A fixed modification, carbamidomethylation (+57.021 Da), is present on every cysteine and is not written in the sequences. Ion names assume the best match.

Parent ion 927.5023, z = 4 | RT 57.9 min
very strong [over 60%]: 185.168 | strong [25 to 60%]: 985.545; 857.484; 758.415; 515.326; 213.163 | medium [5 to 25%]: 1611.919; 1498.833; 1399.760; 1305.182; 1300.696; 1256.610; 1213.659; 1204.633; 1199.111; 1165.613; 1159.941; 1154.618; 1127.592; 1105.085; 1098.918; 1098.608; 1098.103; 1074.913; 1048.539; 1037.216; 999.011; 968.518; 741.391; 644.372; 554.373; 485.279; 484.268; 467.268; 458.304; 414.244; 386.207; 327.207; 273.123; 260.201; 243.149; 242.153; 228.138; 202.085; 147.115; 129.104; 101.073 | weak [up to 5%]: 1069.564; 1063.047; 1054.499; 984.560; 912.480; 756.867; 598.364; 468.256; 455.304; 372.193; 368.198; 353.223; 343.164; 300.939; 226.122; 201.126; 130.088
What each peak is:
y1 147.115
y2 260.201
y4 458.304
y5 515.326
y6 644.372
y7 758.415
y8 857.484
y9 985.545
y11 1213.659
y12 1300.696
y13 1399.760
y14 1498.833
y15 1611.919
y28³⁺ 1037.216
y29³⁺ 1074.913
y31³⁺ 1127.592
y32³⁺ 1165.613
b2 213.163
b3 327.207
b4 414.244
b5 485.279
b6 598.364
b14²⁺ 756.867
b19²⁺ 1048.539
b20²⁺ 1105.085
b21²⁺ 1154.618
b24²⁺ 1305.182
y1-H2O 129.104
y1-NH3 130.088
y7-NH3 741.391
y9-NH3 968.518
y9-H2O²⁺ 484.268
b5-H2O 467.268
b5-NH3 468.256
a2 185.168
internal-NS 202.085
internal-LN 228.138
internal-IQ 242.153
internal-NK 243.149
internal-NSA 273.123
internal-DIN 343.164
internal-LNSA 386.207
internal-NKLV 455.304
Imm-Q 101.073
Proposed sequence: VLNSAIANAEHNYDLDINKLVVSDIQVNEGPTLK
Posterior probability: 0.99
Error: +15.8 ppm
Intensity explained: 85%
Cleavages seen: 20 of 33
Source protein: Large ribosomal subunit protein uL22 (rplV, A0A1D2LCI4)
Position in protein: 54-87
Order not shown by the fragments: V1-L2, A7-D14, L15-K19, P31-T32

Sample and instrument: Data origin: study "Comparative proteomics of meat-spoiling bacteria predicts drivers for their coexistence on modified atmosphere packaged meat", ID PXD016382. Experimental condition: material: bacterial cells; medium: meat simulation medium; time: exponential growth phase. For digestion, trypsin was used. Spectra from Q Exactive HF-X, fragmentation method HCD.